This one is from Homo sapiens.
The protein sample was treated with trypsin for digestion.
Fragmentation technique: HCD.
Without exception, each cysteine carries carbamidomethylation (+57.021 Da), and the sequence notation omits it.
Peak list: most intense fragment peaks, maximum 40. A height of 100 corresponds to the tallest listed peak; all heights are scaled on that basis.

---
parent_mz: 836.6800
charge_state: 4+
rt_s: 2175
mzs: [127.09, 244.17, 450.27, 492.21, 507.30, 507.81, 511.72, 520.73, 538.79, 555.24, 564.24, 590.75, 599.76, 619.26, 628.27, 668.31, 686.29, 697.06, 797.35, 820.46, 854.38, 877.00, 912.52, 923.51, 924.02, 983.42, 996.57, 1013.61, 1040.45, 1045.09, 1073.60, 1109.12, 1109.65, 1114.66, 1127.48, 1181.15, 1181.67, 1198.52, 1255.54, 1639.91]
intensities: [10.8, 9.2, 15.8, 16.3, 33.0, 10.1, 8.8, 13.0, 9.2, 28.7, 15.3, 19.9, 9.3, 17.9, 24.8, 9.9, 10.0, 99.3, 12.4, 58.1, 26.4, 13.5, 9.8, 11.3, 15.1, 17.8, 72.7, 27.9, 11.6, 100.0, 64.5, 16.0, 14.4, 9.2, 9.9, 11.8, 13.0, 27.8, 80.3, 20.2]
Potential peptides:
* GEGDRGGGPAEGSAGPPAALPQQTATPETSVKKPK | very likely
Mods: none; Monoisotopic mass: 3342.6804 Da; Mass error: +3.1 ppm; Source protein: Myosin light chain kinase 2, skeletal/cardiac muscle (MYLK2, Q9H1R3); Location: 78-112; Taxon: Homo sapiens
Annotated peaks: 244.17 y2, 1013.61 y9, 1114.66 y10, 1639.91 y15, 820.46 y15^2, 877.00 y16^2, 912.52 y17^2, 996.57 y19^2, 1045.09 y20^2, 697.06 y20^3, 1073.60 y21^2, 1109.12 y22^2, 1181.15 y24^2, 686.29 b8, 854.38 b10, 983.42 b11, 492.21 b11^2, 1040.45 b12, 520.73 b12^2, 1127.48 b13, 564.24 b13^2, 1198.52 b14, 599.76 b14^2, 1255.54 b15, 628.27 b15^2, 511.72 b12-H2O^2, 555.24 b13-H2O^2, 590.75 b14-H2O^2, 619.26 b15-H2O^2, 450.27 int PPAAL